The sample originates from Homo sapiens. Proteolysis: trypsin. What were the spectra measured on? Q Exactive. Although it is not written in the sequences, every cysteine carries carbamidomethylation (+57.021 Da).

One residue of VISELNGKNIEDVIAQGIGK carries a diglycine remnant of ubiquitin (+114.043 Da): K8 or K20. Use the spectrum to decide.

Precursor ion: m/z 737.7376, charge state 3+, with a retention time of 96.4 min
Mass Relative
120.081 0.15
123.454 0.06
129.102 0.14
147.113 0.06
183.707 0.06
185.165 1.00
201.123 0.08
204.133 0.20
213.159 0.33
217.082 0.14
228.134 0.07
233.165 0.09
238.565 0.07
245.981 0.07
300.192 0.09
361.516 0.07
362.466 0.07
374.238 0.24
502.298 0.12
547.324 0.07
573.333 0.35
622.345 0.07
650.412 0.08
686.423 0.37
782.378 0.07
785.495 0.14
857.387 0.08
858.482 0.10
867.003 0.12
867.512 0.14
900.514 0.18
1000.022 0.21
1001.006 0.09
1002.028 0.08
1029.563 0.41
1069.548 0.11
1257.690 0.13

Compatible with y6 at 573.333, y7 at 686.423 and y10 at 1029.563: K8. Not compatible: K20. The modified residue is K8: VISELNGK[GG]NIEDVIAQGIGK.

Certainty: confident
Peak identities: 147.113 y1, 204.133 y2, 374.238 y4, 502.298 y5, 573.333 y6, 686.423 y7, 785.495 y8, 900.514 y9, 1029.563 y10, 1000.022 y18++, 213.159 b2, 300.192 b3, 1069.548 b9, 129.102 y1-H2O, 185.165 a2, 201.123 int(IS), 217.082 int(SE), 228.134 int(LN)